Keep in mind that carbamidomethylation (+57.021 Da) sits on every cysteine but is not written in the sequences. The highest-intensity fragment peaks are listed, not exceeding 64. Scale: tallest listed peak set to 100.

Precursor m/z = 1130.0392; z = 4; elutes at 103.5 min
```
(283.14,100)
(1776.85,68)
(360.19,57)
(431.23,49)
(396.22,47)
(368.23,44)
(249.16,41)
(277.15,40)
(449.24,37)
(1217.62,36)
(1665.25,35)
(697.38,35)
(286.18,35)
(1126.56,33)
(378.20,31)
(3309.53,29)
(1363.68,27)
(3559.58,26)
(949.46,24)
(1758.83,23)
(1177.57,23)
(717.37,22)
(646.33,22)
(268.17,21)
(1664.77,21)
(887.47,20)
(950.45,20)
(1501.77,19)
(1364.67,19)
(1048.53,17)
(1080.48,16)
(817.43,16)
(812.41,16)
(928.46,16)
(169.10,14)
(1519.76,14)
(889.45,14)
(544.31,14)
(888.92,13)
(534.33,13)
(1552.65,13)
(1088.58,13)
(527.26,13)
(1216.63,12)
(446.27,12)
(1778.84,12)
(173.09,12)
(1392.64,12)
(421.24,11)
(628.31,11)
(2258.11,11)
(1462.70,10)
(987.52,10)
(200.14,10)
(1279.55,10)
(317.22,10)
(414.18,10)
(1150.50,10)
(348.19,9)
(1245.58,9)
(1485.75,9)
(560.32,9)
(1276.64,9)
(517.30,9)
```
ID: YLTALPANIMTPTIFGHHCAEELCPCGVSVEVHDHNWIK
Reliability: 0.90
Monoisotopic mass: 4516.1225 Da
Precursor mass error: +1.2 ppm
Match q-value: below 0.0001
Protein: Cytosol aminopeptidase (g.14109, A0A1B6FE83)
Protein positions: 214-252
Residues the ladder does not order: Y1-L2, L5-M10, P12-C24, P25-C26, G27-V28, W37-K39
Ion assignments: {"internal PAN": 283.14, "y15": 1776.85, "b3-H2O": 360.19, "b4-H2O": 431.23, "internal LPAN": 396.22, "a2": 249.16, "b2": 277.15, "b4": 449.24, "y5": 697.38, "internal LTA": 286.18, "b3": 378.20, "y11": 1363.68, "y7": 949.46, "y15-H2O": 1758.83, "y9": 1177.57, "internal LTA-H2O": 268.17, "y28^2": 1664.77, "y13-H2O": 1501.77, "y8": 1048.53, "y6": 812.41, "internal PA": 169.10, "y13": 1519.76, "b5-H2O": 544.31, "y15^2": 888.92, "b10": 1088.58, "internal PANIM": 527.26, "y3": 446.27, "internal TA": 173.09, "a4": 421.24, "internal PANIMT": 628.31, "internal PCGV": 414.18, "y4": 560.32, "y10": 1276.64}
Likely interfering peptide: LKPPFPADVGVFGCPTTVANVETVAVAPTICR (3+, m/z 1128.59): y5 646.33, y6 717.37, y8 887.47, y11 1216.63, b14 1485.75

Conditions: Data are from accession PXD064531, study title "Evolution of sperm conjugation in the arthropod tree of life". The sample: organism: Cuerna striata; material: spermatostyles (pooled from several males); extract: SDS-PAGE gel slice, in-gel tryptic digest; fraction: gel slice 2. Proteolytic enzyme: trypsin. Acquisition was done on Orbitrap Fusion Lumos.